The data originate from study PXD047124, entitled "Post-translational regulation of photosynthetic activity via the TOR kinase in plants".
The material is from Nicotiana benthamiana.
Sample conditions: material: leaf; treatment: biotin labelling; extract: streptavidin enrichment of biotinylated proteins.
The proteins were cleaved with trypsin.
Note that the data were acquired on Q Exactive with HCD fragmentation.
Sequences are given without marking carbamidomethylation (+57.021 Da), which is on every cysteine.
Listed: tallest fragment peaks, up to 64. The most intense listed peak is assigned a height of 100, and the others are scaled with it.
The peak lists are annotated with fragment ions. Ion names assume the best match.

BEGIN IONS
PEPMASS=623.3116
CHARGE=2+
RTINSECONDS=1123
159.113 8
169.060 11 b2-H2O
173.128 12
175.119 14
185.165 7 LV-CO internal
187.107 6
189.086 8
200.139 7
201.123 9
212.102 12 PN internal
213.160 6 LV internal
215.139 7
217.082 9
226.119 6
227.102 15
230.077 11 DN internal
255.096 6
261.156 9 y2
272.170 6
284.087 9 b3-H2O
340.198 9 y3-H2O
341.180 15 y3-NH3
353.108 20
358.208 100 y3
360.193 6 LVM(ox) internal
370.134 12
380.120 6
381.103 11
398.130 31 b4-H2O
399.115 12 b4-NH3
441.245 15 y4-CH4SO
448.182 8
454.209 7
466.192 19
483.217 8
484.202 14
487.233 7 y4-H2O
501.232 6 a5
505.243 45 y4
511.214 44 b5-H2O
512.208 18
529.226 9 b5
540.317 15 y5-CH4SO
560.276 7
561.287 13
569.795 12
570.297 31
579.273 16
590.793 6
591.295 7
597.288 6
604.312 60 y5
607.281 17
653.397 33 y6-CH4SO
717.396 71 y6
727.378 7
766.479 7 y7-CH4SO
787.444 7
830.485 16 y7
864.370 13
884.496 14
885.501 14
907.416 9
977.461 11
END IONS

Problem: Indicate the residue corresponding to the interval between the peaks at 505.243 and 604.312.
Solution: Peak-to-peak difference 99.069; matches valine (V), residue mass 99.068.

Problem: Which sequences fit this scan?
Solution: {"EGDNLLVM(ox)PNK": "99%"}

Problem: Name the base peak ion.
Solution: Ion y3 is the peak at m/z 358.208: the last 3 residues (PNK), charge 1+.

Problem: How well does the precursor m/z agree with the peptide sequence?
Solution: From the calculated m/z, 623.3108, an error of +1.3 ppm follows.

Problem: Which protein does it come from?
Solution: Eukaryotic peptide chain release factor GTP-binding subunit ERF3A-like isoform X1 (LOC104229352, A0A1U7X1C8, Nicotiana sylvestris), residues 360 to 370 (shared; other genes: 5).

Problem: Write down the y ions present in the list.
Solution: y2, y3, y4, y5, y6 and y7.